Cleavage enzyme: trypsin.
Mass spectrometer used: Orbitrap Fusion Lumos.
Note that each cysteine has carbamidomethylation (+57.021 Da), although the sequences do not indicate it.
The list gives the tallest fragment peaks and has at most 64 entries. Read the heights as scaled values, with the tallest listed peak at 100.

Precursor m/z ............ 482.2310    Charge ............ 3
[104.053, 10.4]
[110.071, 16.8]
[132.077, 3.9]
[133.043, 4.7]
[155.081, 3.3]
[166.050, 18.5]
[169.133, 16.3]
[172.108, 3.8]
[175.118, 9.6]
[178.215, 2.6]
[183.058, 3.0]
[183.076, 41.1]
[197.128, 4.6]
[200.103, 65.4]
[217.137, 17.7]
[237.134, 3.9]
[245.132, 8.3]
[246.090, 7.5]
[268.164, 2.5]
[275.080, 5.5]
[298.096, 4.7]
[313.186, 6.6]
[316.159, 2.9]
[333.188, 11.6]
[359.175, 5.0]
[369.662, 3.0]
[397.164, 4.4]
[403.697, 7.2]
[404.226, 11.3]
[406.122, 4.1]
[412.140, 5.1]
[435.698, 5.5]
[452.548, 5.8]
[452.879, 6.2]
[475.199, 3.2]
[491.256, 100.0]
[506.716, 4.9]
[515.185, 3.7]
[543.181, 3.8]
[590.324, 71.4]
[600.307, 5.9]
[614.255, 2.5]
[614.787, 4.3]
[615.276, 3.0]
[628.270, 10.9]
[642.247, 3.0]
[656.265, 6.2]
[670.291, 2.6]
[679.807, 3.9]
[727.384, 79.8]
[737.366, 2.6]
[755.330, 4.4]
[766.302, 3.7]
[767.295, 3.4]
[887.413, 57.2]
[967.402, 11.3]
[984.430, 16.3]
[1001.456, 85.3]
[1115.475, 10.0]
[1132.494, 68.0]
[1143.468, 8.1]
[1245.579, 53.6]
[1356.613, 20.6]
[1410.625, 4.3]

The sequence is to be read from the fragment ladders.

Taking the precursor at m/z 482.2310 with its charge of 3+, we get a neutral mass of 1443.671 Da.

Start at 19.018 (water plus a proton) and follow the y series from the C-terminus:
y1 175.118: +156.100 = R
y3 333.188: +158.070 = a gap, perhaps A + S, or G + T
y4 404.226: +71.038 = A
y5 491.256: +87.030 = S
y6 590.324: +99.068 = V
y7 727.384: +137.060 = H
y8 887.413: +160.029 = C(+57.02)
y9 1001.456: +114.043 = N
y10 1132.494: +131.038 = M
y11 1245.579: +113.085 = L/I
Remaining mass between the last y ion and MH+: 199.10 = a gap, perhaps A + Q

With a proton (1.007) as the starting point, the b ladder from the N-terminus reads:
b2 200.103: +199.096 = a gap, perhaps A + Q
b3 313.186: +113.083 = L/I

Result: <gap 199.096>LMNCHVSA<gap 158.070>R, incomplete where a mass is shown. I and L are not distinguished.

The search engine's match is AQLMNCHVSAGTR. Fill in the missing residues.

Gap 199.096 -> AQ (199.096)
Gap 158.070 -> GT (158.069)
Whole peptide: calculated 1443.671 Da, measured 1443.671.

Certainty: 0.99
Peak assignments: immonium M at 104.053 | immonium H at 110.071 | immonium C(cam) at 133.043 | a2 at 172.108 | y1 at 175.118 | b2-NH3 at 183.076 | b2 at 200.103 | LM-CO internal at 217.137 | HV internal at 237.134 | LM internal at 245.132 | MN internal at 246.090 | NC internal at 275.080 | CH internal at 298.096 | b3 at 313.186 | y3-NH3 at 316.159 | y3 at 333.188 | LMN internal at 359.175 | CHV internal at 397.164 | y4 at 404.226 | MNC internal at 406.122 | NCH internal at 412.140 | y8-NH3^2+ at 435.698 | y5 at 491.256 | MNCH internal at 543.181 | y6 at 590.324 | y7 at 727.384 | y8 at 887.413 | y9-NH3 at 984.430 | y9 at 1001.456 | y10-NH3 at 1115.475 | y10 at 1132.494 | y11 at 1245.579 | y12-NH3 at 1356.613